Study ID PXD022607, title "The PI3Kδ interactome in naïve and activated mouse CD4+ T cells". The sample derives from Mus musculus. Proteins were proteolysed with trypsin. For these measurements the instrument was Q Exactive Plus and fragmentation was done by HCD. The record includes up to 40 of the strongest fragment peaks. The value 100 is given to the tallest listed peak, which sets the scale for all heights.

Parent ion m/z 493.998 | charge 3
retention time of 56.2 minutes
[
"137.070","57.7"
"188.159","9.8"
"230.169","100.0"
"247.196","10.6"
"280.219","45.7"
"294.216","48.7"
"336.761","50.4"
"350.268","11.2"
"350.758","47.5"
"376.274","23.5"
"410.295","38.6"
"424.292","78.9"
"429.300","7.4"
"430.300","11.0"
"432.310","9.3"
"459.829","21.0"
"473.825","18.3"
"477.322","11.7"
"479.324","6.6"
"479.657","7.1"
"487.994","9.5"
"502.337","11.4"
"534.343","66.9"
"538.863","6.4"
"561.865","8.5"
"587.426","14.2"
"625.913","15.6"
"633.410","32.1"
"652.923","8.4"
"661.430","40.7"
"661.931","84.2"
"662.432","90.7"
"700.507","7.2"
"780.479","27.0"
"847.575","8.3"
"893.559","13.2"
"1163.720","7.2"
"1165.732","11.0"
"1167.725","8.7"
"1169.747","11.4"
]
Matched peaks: y1 = 376.274, y2 = 477.322, y3 = 534.343, y4 = 633.410, y5 = 780.479, y6 = 893.559, b1 = 587.426, b1^2 = 294.216, b2 = 700.507, b2^2 = 350.758, b3 = 847.575, b3^2 = 424.292, b4^2 = 473.825, b5^2 = 502.337, parent-H2O^3 = 487.994, cleaved tag = 230.169
Matches:
  (+229.16)-K(+229.16)IFVGTK(+229.16): 99%
Modified residues: a TMT 6/10/11-plex tag on the N-terminus, a TMT 6/10/11-plex tag on K1 and a TMT 6/10/11-plex tag on K7 | Molecular formula: C62[13C]12H125N12[15N]3O15 | Theoretical neutral mass: 1478.9793 Da | Backbone bonds with an ion: 6 of 6 | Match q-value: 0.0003 | Species: Mus musculus | Order not fixed by the main ion series: none